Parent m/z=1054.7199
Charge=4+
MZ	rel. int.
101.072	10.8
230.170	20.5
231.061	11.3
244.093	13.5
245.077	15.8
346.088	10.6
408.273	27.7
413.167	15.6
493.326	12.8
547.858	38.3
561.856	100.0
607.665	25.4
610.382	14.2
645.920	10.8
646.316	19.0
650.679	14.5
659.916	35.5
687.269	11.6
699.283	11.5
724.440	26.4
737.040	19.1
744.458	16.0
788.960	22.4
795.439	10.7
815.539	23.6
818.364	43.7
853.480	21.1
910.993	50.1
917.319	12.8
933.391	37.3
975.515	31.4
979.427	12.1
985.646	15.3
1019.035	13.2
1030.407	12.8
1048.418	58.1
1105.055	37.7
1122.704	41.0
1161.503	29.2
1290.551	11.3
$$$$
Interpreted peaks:
646.316,y5
818.364,y7 +GD
933.391,y8 +D
1048.418,y9 +D
1161.503,y10 +L
1290.551,y11 +E
815.539,b3 +[+229.1629]-LK[+229.1629]D
408.273,b3(2+)
985.646,b5 +LG
493.326,b5(2+)
1122.704,b6 +H
561.856,b6(2+)
610.382,b7(2+) +P
659.916,b8(2+) +V
724.440,b9(2+) +E
788.960,b10(2+) +E
853.480,b11(2+) +E
910.993,b12(2+) +D
607.665,b12(3+)
975.515,b13(2+) +E
650.679,b13(3+)
1019.035,b14(2+) +S
1105.055,b16(2+) +GD
737.040,b16(3+)
1030.407,y9-18
231.061,internal-DD
244.093,internal-DQ
245.077,internal-ED
346.088,internal-DDD
699.283,internal-PVEEED
101.072,immonium Q
230.170,intact tag
Interpretation: [+229.1629]-LK[+229.1629]DLGHPVEEEDESGDQEDDDDELDDGDRDQDI
Confidence: almost certain
Molecular formula: C165[13C]8H265N43[15N]2O77
Calculated mass: 4214.8413 Da
Precursor error: +2.2 ppm
Matched intensity: 87%
Cleavages seen: 18 of 32
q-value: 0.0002
Protein: General vesicular transport factor p115 (Uso1, P41542)
Location: 927-959
Protein's organism: Rattus norvegicus
Observed mass: 4214.850 Da
Residues whose order the peaks leave open: L1-D3, L4-G5, G15-D16, Q17-D22, G27-D28, R29-I33

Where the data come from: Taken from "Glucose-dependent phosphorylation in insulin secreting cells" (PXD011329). Biological source: Rattus norvegicus. Conditions of this sample: strain: INS-1E; material: cell lysate; medium: Krebs-Ringer bicarbonate HEPES buffer; extract: TiO2 phosphopeptide-enriched; multiplexed conditions: high glucose 16.7 mM and low glucose 2.5 mM at 5, 30 and 60 min. Peptides were generated by digestion with trypsin. Mass spectrometer used: LTQ Orbitrap Elite.